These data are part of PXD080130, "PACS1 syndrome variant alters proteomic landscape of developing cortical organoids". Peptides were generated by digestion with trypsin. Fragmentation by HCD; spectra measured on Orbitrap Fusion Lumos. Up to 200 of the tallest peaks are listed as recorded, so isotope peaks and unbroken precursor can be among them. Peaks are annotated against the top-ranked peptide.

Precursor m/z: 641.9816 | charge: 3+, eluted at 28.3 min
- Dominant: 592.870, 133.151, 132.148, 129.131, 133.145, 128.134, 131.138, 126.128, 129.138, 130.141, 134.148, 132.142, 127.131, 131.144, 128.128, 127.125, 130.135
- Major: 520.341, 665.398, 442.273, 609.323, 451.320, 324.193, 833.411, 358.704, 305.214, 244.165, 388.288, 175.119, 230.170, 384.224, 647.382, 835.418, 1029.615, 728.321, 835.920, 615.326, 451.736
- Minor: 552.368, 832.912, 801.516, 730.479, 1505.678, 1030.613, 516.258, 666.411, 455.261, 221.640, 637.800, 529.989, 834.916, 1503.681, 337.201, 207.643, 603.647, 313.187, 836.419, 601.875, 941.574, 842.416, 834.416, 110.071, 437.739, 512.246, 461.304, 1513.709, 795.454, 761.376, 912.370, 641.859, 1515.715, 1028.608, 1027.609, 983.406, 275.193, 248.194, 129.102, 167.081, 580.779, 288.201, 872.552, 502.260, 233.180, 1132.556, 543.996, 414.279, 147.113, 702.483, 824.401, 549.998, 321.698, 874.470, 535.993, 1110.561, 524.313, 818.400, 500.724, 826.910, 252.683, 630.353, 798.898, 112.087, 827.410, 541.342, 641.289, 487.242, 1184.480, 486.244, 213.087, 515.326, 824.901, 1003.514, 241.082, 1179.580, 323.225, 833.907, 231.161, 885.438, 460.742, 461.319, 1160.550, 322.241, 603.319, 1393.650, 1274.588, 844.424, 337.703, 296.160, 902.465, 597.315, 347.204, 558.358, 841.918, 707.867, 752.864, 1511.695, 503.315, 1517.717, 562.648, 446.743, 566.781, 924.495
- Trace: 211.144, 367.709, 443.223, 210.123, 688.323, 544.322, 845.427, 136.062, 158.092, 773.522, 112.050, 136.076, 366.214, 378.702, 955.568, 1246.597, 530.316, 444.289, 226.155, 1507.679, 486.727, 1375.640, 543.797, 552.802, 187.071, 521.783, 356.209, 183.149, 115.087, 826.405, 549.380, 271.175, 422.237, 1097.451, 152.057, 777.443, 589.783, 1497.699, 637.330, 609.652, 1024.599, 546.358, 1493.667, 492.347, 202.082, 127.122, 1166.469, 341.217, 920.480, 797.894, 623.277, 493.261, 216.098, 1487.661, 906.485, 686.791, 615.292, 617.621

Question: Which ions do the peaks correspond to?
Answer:
mz,ion
112.09,immonium R-NH3
126.13,tag reporter
127.12,tag reporter
127.13,tag reporter
127.13,tag reporter
128.13,tag reporter
128.13,tag reporter
129.13,tag reporter
129.14,tag reporter
130.14,tag reporter
130.14,tag reporter
131.14,tag reporter
131.14,tag reporter
132.14,tag reporter
132.15,tag reporter
133.15,tag reporter
133.15,tag reporter
134.15,tag reporter
231.16,b1^2
305.21,intact tag
324.19,b3^2
358.70,b4-H3PO4^2
451.32,y1
451.74,b6-H3PO4^2
461.32,b1
500.72,b6^2
515.33,b2-NH3
516.26,b7-H3PO4^2
552.37,y2
580.78,b8-H3PO4^2
609.32,precursor-H3PO4^3
609.65,precursor-H3PO4^3 isotope
630.35,b3-NH3
637.80,b9-H3PO4^2
647.38,b3
666.41,y3
686.79,b9^2
688.32,b10-H3PO4^2
777.44,y4-H2O
795.45,y4
902.47,b6-H3PO4
906.49,y5-H2O
924.50,y5
1110.56,y7
1160.55,b8-H3PO4
1179.58,y8-H3PO4
1274.59,b9-H3PO4
1375.64,b10-H3PO4

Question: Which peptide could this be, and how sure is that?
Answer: [+304.2071]-RADS[+79.9663]GEEENTK[+304.2071], probability 0.99

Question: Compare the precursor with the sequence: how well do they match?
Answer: The deviation from the calculated m/z of 641.9817 is -0.1 ppm.

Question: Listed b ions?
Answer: b1, b3, b6 and b9.